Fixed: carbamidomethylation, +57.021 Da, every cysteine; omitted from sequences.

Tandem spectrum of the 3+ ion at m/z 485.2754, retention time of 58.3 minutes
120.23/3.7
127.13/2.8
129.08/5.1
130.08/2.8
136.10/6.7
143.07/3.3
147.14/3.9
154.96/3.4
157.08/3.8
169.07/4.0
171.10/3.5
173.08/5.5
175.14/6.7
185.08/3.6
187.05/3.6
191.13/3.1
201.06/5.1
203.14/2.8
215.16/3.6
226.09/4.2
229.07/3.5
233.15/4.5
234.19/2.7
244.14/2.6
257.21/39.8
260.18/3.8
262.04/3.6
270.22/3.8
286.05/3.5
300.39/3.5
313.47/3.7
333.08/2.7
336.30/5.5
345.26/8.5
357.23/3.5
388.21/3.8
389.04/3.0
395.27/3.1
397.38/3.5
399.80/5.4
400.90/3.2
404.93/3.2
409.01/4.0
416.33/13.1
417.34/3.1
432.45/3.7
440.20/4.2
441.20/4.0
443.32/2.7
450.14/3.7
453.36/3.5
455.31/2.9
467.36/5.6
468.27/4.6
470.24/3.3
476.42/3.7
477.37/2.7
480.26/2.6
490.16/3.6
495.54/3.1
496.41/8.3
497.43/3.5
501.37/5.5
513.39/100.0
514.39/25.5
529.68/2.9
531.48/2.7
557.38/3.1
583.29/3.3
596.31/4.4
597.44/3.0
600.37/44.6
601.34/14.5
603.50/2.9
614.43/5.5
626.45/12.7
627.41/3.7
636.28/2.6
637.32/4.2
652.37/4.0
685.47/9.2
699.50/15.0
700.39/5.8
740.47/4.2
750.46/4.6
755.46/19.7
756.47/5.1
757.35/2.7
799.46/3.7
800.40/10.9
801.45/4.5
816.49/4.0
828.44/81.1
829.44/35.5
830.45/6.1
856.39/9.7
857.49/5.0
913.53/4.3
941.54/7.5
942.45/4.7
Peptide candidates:
#1 SPTQVNNSIKPLR	75%
#2 SPTQVNNSIPKLR	20%
Fragment ions (first sequence): 175.14 = y1 +R, 513.39 = y4 +KPL, 626.45 = y5 +I, 185.08 = b2 +SP, 828.44 = b8, 496.41 = y4-NH3, 800.40 = a8, 257.21 = y4²⁺ or b5²⁺, 497.43 = y4-NH3 iso1, 514.39 = y4 iso1, 829.44 = b8 iso1

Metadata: The specimen is from Homo sapiens. The protease used was trypsin. The instrument in this experiment was Orbitrap Fusion; ions were fragmented by HCD. Low-resolution MS/MS; allow 0.5 m/z on fragment masses.